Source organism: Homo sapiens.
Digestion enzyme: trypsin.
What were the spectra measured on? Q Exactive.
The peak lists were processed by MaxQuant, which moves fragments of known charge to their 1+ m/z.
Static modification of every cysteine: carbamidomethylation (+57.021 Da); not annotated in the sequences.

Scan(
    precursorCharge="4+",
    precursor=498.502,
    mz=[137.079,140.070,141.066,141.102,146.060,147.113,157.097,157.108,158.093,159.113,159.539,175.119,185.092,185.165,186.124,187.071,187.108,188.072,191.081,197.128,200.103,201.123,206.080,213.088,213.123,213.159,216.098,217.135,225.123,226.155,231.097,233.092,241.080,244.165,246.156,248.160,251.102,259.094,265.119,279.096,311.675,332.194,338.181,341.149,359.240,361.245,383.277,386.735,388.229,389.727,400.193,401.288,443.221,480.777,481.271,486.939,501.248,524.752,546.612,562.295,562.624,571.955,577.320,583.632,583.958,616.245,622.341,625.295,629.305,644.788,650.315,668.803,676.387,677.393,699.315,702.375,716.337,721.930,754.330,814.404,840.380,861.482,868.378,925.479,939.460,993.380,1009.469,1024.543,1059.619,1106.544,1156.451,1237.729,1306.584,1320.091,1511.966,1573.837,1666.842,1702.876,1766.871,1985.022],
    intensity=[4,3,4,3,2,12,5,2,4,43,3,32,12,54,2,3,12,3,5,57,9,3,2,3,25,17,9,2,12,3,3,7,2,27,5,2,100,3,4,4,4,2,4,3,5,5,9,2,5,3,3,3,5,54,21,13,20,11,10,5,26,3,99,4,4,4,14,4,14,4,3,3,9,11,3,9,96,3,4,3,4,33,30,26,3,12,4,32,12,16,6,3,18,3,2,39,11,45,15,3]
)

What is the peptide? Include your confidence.
#1 [-17.0265]-QLEDRENVVM[+15.9949]RPNHVR, 98%

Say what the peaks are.
157.11 is y(1)-H2O; 158.09 is y(1)-NH3; 175.12 is y(1); 197.13 is a(2); 225.12 is b(2); 311.68 is y(5)^2; 389.73 is y(6)^2; 524.75 is b(9)-H2O^2; 546.61 is y(13)^3; 622.34 is y(5); 625.30 is b(5); 754.33 is b(6); 840.38 is a(7); 861.48 is y(7)-CH4SO; 868.38 is b(7); 925.48 is y(7); 1024.54 is y(8); 1059.62 is y(9)-CH4SO; 1573.84 is y(13)-CH4SO; 1702.88 is y(14)-CH4SO; 1766.87 is y(14)